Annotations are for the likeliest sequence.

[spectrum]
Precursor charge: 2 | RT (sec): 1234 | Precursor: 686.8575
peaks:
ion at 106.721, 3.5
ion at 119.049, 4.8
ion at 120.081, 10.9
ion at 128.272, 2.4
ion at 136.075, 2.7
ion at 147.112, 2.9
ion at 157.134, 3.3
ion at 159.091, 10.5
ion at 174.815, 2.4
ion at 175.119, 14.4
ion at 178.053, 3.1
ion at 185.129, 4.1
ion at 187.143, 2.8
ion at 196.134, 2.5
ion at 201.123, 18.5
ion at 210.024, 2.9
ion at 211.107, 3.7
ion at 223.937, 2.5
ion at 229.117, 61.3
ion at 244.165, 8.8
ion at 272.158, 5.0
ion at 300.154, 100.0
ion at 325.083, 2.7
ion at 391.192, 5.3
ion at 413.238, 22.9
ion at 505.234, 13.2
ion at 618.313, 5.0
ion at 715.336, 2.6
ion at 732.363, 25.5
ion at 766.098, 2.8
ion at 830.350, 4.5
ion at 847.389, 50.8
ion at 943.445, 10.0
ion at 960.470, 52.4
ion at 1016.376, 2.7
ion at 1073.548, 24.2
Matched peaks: y1 = 175.119, y3 = 391.192, y4 = 505.234, y5 = 618.313, y6 = 732.363, y7 = 847.389, y8 = 960.470, y9 = 1073.548, b2 = 229.117, b3 = 300.154, b4 = 413.238, y6-NH3 = 715.336, y8-NH3 = 943.445, b2-H2O = 211.107, a2 = 201.123, a3 = 272.158, int(IA-CO) = 157.134, int(IA) = 185.129
Candidate: (fo)-SIALLDNLNSER
Reliability: 80%
Competing matches: S(fo)IALLDNLNSER (confidence 5%)
Same sequence; the site is what is uncertain.
Source protein: Dynein heavy chain, cytoplasmic (dhcA, P34036); Species: Dictyostelium discoideum

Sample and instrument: The study's record names Dictyostelium discoideum and Salmonella enterica subsp. enterica serovar Typhimurium str. 14028S. The protein sample was treated with trypsin for digestion. Setup: Q Exactive, HCD.